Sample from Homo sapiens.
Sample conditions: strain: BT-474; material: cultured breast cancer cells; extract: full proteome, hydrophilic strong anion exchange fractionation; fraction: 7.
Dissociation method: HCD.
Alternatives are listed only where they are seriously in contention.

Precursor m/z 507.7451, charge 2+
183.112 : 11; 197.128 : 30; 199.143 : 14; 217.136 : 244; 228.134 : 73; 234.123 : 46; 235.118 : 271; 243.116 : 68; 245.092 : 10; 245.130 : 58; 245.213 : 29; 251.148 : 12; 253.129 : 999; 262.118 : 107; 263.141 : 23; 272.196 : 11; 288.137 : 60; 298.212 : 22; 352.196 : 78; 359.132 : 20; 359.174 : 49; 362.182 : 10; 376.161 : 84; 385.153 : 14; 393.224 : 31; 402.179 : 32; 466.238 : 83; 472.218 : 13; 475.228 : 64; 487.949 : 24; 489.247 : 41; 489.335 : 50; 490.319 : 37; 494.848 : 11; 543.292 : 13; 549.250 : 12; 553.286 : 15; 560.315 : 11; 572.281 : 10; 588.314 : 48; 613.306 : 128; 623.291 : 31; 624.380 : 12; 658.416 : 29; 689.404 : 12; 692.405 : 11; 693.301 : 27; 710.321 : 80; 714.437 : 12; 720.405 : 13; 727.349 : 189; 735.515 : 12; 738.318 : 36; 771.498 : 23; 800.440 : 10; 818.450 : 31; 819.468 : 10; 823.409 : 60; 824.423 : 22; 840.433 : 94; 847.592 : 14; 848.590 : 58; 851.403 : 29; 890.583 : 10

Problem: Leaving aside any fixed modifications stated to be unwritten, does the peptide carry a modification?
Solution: Yes, it is modified: carbamylation on the N-terminus.

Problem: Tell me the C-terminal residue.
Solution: Histidine, i.e. H.

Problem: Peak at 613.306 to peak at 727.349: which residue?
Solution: Difference 114.043, in line with asparagine (N) (residue mass 114.043).

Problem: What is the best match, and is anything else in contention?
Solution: [Carbamyl]-MLNFNVPH (prob. 99%)

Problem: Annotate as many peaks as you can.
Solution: internal VP at 197.128, internal LN at 228.134, internal NF-CO at 234.123, y2-H2O at 235.118, y2 at 253.129, internal NF at 262.118, b2 at 288.137, y3 at 352.196, internal NFN at 376.161, b3-NH3 at 385.153, b3 at 402.179, y4 at 466.238, internal NFNV at 475.228, internal LNFN at 489.247, b4 at 549.250, y5 at 613.306, y6-NH3 at 710.321, y6 at 727.349, y7-NH3 at 823.409, y7 at 840.433

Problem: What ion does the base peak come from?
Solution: The peak at m/z 253.129 is assigned to y2, which represents the last 2 residues (PH), charge 1+.